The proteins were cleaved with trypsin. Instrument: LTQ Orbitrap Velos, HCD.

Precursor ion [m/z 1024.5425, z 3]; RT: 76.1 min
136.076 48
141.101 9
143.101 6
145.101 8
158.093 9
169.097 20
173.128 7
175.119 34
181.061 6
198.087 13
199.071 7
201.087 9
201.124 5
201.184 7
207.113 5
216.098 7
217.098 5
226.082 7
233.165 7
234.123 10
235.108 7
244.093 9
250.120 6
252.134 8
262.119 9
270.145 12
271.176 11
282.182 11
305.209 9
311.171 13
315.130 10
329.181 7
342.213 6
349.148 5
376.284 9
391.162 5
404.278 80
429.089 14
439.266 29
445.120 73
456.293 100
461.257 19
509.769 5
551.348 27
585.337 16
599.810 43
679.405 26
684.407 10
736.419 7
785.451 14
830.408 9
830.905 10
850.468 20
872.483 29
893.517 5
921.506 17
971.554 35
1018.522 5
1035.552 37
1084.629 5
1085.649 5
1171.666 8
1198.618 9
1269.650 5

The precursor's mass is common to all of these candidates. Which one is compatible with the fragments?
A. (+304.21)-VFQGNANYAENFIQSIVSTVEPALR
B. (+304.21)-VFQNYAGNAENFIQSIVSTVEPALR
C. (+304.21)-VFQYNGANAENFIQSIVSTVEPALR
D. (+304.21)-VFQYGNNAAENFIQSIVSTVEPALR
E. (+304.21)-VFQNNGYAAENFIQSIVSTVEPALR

A ((+304.21)-VFQGNANYAENFIQSIVSTVEPALR). The b and y ions that match come to 18 for A, 14 for B, 14 for C, 14 for D and 14 for E.

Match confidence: high
Marked peaks: 136.076 = immonium Y, 141.101 = internal-PA-CO, 158.093 = y1-NH3, 169.097 = internal-PA, 173.128 = internal-SI-CO, 175.119 = y1, 198.087 = internal-QS-H2O, 201.087 = internal-AE, 201.124 = internal-SI, 207.113 = internal-YA-CO, 216.098 = internal-QS, 226.082 = internal-EN-H2O, 234.123 = internal-NF-CO, 235.108 = internal-YA, 244.093 = internal-EN, 262.119 = internal-NF, 271.176 = y2-NH3, 282.182 = internal-PAL, 305.209 = intact tag, 311.171 = internal-IQS-H2O, 315.130 = internal-AEN, 329.181 = internal-IQS, 342.213 = y3-NH3, 349.148 = internal-ANY, 376.284 = a1, 391.162 = internal-ENF, 404.278 = b1, 439.266 = y4-NH3, 456.293 = y4, 551.348 = b2, 585.337 = y5, 679.405 = b3, 684.407 = y6, 736.419 = b4, 785.451 = y7, 850.468 = b5, 872.483 = y8, 893.517 = a6, 921.506 = b6, 971.554 = y9, 1018.522 = parent-H2O(3+), 1035.552 = b7, 1084.629 = y10, 1085.649 = y10 iso1, 1171.666 = y11, 1198.618 = b8, 1269.650 = b9